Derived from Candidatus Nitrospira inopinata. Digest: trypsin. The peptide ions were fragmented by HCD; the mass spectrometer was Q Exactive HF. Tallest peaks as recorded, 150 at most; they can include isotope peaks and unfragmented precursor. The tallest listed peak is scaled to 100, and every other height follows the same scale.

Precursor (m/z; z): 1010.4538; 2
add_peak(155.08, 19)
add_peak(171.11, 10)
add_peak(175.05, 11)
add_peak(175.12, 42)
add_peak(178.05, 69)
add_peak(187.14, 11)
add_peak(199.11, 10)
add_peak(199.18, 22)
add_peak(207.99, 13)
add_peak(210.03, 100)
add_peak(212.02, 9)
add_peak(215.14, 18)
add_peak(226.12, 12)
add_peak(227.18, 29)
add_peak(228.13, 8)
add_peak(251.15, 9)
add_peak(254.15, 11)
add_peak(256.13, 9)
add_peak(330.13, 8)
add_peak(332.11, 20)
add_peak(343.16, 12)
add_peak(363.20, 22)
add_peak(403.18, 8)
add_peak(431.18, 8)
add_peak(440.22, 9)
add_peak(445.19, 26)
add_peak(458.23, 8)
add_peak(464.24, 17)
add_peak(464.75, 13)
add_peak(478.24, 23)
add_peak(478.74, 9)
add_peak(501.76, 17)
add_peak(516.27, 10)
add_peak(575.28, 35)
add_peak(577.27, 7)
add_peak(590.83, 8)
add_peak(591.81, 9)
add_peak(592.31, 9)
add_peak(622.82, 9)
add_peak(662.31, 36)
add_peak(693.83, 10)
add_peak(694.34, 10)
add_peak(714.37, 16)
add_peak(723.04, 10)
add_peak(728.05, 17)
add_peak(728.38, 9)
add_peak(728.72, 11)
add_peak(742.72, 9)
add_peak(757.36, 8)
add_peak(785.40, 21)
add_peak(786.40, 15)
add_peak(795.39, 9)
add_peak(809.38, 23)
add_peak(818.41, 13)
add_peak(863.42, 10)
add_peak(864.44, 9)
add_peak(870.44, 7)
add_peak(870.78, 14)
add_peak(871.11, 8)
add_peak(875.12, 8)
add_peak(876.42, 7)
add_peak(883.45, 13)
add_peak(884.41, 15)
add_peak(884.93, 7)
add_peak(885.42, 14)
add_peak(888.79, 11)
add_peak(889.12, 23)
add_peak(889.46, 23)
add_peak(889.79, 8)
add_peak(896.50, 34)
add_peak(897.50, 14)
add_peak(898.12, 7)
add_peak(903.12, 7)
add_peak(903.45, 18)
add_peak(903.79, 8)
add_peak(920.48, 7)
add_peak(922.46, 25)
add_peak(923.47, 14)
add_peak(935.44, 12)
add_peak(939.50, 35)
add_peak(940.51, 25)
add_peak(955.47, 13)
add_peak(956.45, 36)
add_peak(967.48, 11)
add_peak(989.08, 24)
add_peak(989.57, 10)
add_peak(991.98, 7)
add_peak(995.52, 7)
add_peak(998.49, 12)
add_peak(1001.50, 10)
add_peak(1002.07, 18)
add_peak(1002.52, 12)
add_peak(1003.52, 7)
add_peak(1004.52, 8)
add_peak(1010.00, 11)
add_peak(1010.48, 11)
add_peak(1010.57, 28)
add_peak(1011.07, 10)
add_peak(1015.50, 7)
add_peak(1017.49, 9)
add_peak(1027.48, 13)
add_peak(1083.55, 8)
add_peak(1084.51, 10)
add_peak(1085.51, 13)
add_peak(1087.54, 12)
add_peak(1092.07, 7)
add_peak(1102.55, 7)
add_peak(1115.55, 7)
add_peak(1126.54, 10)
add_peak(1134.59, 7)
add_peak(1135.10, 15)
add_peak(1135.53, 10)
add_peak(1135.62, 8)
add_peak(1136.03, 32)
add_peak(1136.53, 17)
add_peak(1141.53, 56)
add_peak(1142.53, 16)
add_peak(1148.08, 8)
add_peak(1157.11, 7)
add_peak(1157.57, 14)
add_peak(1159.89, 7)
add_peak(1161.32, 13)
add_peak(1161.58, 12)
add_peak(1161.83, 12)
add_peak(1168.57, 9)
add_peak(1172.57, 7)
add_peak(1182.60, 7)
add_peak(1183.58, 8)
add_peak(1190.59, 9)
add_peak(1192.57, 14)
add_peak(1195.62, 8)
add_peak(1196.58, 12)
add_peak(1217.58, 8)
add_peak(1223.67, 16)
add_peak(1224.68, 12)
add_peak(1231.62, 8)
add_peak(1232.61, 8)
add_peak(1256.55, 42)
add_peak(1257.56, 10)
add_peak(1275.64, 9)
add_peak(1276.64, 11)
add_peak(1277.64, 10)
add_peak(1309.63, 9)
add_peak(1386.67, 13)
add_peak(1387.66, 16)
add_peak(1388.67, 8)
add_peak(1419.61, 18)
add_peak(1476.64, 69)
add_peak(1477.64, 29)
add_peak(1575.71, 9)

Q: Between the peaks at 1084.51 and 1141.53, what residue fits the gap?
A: The residue mass of glycine (G) is 57.02, which matches the gap of 57.02.

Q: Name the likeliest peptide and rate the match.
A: LTDDVGYDGGAFFSPDSTR
P(correct): 99%

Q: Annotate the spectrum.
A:
1476.64 → y14
1141.53 → y11
1256.55 → y12
175.12 → y1
956.45 → y8
662.31 → y6
575.28 → y5
1477.64 → y14 isotope
445.19 → b4
809.38 → y7
363.20 → y3
332.11 → int. TDD
215.14 → b2
1419.61 → y13
1142.53 → y11 isotope
1027.48 → y9
1085.51 → y10 isotope
187.14 → a2
1084.51 → y10
1257.56 → y12 isotope
1575.71 → y15
330.13 → int. DDV
431.18 → int. TDDV